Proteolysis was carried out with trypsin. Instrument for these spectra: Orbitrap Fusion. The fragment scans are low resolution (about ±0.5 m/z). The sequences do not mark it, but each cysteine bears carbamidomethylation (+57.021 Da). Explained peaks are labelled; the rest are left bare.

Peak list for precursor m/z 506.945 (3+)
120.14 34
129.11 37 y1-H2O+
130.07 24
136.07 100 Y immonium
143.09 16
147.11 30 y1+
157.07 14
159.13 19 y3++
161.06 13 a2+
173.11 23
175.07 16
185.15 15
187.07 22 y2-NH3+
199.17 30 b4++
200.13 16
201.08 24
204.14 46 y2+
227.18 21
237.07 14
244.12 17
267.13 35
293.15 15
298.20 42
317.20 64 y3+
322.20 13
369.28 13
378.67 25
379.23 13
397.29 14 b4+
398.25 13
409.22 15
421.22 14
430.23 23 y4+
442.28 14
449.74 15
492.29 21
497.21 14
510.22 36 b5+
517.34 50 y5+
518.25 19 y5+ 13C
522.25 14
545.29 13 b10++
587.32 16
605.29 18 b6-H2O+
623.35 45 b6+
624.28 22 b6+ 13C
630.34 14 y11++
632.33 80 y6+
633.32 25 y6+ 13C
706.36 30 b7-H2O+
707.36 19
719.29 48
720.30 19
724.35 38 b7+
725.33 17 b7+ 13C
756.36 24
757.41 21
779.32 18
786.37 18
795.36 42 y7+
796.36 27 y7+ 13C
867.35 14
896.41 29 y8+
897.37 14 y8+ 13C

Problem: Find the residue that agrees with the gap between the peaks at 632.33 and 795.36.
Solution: The residue matching the gap of 163.03 is tyrosine (Y), residue mass 163.06.

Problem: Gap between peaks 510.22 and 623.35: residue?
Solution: It works out to 113.13, which fits leucine or isoleucine (L/I) (residue mass 113.08).

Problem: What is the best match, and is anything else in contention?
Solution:
1. TSAHLLTYDSILGK 99%

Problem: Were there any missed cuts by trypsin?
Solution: No.